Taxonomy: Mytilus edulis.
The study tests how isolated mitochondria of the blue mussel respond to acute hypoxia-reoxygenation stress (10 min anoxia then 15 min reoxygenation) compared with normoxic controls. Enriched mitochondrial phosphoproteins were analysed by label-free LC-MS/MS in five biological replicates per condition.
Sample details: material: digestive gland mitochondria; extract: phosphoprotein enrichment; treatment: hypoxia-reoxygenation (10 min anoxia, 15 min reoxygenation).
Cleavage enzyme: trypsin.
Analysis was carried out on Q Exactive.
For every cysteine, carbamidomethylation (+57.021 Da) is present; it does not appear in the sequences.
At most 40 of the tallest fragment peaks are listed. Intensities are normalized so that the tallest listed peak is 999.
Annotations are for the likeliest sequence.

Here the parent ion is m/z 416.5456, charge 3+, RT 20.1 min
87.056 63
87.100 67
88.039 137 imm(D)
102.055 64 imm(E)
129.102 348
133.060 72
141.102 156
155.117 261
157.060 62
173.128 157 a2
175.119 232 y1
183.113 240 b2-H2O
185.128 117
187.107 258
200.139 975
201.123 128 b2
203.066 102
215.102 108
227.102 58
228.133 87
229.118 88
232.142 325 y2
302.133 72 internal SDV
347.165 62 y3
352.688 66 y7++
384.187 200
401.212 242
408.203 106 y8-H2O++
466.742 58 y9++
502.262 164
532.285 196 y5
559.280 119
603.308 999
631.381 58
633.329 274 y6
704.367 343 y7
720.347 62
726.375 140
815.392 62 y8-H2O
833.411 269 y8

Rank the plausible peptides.
1) LSDVEATGKDGR [0.99]

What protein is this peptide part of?
Dihydrolipoamide acetyltransferase component of pyruvate dehydrogenase complex (MEDL_43426, A0A8S3TA35), residues 193 to 204; number of other genes with the same peptide: 1.